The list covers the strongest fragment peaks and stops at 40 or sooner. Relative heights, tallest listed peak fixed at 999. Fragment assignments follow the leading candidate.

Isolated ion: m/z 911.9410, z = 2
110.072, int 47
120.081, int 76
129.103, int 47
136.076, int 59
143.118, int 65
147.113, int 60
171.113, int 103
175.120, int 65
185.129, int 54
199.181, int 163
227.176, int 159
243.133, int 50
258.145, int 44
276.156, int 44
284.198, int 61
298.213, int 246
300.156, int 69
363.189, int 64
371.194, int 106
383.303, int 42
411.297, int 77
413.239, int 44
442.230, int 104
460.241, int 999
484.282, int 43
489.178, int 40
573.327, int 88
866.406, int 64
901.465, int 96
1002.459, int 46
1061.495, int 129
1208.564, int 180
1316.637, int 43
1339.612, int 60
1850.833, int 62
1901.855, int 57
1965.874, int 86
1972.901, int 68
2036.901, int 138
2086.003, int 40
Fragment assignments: 147.113 is y1, 276.156 is y2, 363.189 is y3, 460.241 is y4, 573.327 is y5, 901.465 is y8, 1061.495 is y9, 1208.564 is y10, 1339.612 is y11, 171.113 is b2, 284.198 is b3, 413.239 is b4, 484.282 is b5, 129.103 is y1-H2O, 258.145 is y2-H2O, 442.230 is y4-H2O, 143.118 is a2, 243.133 is LE internal, 300.156 is GLE internal, 371.194 is QEI internal, 489.178 is C[+57.0215]AQE internal, 120.081 is imm. F
Putative peptide: LGLEAMFC[+57.0215]AQEIPSEK
Chance of being right: 99%
Intensity explained: 63%
Backbone bonds with an ion: 12 of 15
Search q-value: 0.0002
Protein: Protein phosphatase 1, regulatory subunit, putative (Tb05.29K2.820, Q57VV4)
Position in protein: 24-39
Species: Trypanosoma brucei
Neutral mass: 1821.867 Da

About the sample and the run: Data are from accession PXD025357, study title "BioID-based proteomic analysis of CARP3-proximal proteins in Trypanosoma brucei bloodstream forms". Sample origin: Trypanosoma brucei. Recorded for this sample: material: cells; time: bloodstream form. For digestion, trypsin was used. Spectra from Q Exactive. Note that fragments of known charge are reported as if singly charged.